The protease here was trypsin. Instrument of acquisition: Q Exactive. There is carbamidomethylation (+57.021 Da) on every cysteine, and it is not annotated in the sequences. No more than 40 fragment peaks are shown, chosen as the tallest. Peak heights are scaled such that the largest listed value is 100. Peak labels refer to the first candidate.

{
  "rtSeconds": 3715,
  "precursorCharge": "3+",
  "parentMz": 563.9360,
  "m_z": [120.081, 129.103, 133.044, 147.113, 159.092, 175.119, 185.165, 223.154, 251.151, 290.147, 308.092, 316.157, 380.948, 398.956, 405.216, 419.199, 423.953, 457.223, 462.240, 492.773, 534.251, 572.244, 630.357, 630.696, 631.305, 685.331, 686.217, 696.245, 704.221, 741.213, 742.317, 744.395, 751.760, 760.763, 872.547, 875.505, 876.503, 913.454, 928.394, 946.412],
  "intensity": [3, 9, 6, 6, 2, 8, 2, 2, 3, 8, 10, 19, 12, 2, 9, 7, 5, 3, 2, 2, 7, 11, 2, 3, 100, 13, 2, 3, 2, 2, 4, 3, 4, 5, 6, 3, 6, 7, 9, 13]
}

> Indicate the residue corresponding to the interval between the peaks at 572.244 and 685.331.
Difference 113.087, in line with leucine or isoleucine (L/I) (residue mass 113.084).

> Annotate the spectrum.
  120.08 imm F
  133.04 imm C(cam)
  175.12 y1
  316.16 y5^2+
  405.22 y3
  457.22 b4
  534.25 y4
  572.24 b5
  631.31 y5
  685.33 b6
  744.40 y6
  928.39 b8-H2O
  946.41 b8

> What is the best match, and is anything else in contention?
TFHADICTLPETER
Confidence in the match: 99%